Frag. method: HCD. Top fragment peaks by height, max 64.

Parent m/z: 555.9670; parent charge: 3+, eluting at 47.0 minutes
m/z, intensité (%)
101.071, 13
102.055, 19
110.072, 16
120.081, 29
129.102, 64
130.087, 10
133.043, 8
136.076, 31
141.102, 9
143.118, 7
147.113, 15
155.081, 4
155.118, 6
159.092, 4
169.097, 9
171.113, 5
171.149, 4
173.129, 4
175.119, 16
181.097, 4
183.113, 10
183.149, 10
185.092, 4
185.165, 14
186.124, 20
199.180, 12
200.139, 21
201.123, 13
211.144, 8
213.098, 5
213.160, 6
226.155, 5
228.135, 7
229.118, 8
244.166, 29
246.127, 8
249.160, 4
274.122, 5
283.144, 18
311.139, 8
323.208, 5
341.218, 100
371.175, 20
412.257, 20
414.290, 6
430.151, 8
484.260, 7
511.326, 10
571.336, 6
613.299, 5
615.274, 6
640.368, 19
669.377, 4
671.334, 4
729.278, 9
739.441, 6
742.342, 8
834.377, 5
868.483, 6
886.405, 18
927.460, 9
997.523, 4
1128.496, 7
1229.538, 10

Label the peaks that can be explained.
y1 +K 147.113
y2 +P 244.166
y3 +P 341.218
y3^2 171.113
y4 +A 412.257
y5 +V 511.326
y6 +E 640.368
y7 +V 739.441
y8 +E 868.483
y9 +E 997.523
b2 +GK 186.124
b6 669.377
b8 +EE 927.460
y1-18 129.102
y1-17 130.087
y2-18 226.155
y3-18 323.208
b2-17 169.097
internal PLC[+57.0215] 371.175
internal PLC[+57.0215]I 484.260
internal PLC[+57.0215]IE 613.299
internal PLC[+57.0215]IEE 742.342
immonium E 102.055
immonium C(cam) 133.043

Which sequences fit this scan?
GKPLC[+57.0215]IEEVEVAPPK, confident

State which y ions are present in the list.
y1, y2, y3, y4, y5, y6, y7, y8 and y9.

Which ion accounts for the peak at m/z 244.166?
The m/z 244.166 peak is y2, meaning the last 2 residues (PK), charge 1+.

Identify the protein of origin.
All-trans-retinol dehydrogenase [NAD(+)] ADH4 (ADH4, P08319), residues 19 to 33.

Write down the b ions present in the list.
b2, b6 and b8.